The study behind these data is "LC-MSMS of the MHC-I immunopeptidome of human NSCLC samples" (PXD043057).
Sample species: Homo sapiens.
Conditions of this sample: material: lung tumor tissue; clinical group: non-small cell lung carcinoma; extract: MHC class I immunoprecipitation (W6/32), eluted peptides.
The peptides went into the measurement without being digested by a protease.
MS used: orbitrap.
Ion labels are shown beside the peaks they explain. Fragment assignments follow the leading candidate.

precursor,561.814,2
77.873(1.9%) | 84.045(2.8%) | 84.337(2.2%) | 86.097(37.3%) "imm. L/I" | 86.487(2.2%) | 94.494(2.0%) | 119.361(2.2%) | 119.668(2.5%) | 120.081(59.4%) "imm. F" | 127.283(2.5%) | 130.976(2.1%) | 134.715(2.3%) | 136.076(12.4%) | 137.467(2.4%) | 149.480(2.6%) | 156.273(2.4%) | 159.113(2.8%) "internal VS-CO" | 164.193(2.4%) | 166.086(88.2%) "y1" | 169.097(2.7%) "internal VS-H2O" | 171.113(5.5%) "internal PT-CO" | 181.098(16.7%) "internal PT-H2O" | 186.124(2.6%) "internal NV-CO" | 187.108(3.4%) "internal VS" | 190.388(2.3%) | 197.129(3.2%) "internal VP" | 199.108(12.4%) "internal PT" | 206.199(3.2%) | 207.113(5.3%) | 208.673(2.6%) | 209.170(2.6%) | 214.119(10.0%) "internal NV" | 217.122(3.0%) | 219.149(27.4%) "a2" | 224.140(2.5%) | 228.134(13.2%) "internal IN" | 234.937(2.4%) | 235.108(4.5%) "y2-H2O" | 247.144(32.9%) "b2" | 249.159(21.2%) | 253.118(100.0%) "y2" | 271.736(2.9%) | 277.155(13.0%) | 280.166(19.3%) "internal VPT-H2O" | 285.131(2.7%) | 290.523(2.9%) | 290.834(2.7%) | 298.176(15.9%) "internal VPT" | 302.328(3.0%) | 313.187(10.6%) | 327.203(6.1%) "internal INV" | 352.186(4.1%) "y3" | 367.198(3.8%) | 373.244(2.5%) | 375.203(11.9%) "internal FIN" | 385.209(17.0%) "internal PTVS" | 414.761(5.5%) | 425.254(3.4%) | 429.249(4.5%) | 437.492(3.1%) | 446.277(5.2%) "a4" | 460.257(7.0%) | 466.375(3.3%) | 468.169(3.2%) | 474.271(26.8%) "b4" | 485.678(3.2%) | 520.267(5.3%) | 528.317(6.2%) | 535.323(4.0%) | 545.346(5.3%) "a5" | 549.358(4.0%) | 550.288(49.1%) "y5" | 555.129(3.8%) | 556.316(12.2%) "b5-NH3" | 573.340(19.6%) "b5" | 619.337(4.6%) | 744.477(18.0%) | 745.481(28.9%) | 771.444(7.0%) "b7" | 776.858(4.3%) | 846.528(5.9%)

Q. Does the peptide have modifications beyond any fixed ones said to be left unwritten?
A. No modification to report.

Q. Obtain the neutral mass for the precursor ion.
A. The expression (m/z − 1.00728) × 2 evaluates to 1121.613 Da.

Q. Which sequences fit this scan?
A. VFINVPTVSF (near certain, 99%)

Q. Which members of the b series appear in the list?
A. b2, b4, b5 and b7.

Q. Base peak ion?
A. The signal at m/z 253.118 is annotated y2: the last 2 residues (SF), charge 1+.

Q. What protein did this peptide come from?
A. Carboxylesterase 3 (CES3, Q6UWW8), residues 416 to 425.